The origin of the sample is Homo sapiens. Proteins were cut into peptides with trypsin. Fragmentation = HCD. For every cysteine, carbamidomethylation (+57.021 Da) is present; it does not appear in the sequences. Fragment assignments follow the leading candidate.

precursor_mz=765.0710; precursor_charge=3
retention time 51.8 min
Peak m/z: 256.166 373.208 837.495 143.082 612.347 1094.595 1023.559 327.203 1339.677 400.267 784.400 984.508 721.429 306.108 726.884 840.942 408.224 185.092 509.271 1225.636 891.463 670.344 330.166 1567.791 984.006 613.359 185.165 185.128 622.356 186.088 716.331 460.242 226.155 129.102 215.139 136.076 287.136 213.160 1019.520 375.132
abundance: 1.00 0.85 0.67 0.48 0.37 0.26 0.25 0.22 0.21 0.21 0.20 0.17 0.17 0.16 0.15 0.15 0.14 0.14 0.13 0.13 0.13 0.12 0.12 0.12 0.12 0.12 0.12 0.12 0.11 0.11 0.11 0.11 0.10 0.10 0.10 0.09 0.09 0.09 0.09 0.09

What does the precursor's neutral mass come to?
2292.191 Da, which is the difference m/z − 1.00728 multiplied by 3.

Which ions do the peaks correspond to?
{"400.267": "y3", "612.347": "y5", "837.495": "y7", "1023.559": "y9", "1094.595": "y10", "1225.636": "y11", "1339.677": "y12", "670.344": "y12(2+)", "726.884": "y13(2+)", "1567.791": "y14", "784.400": "y14(2+)", "840.942": "y15(2+)", "891.463": "y16(2+)", "984.006": "y18(2+)", "1019.520": "y19(2+)", "143.082": "b1", "256.166": "b2", "327.203": "b3", "129.102": "y1-H2O", "226.155": "y2-H2O", "185.128": "internal LA", "186.088": "internal GQ", "215.139": "internal TL", "287.136": "internal GQT", "330.166": "internal TLD", "984.508": "y18(2+) M+1"}

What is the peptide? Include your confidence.
[+43.0058]-VLAGQTLDINMAGEPKPDRPK, secure

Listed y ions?
y3, y5, y7, y9, y10, y11, y12, y13, y14, y15, y16, y18 and y19.

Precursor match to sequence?
m/z (calc) = 765.0705; error = +0.7 ppm.

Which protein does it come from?
RNA-binding protein Raly (RALY, Q9UKM9), residues 79 to 99.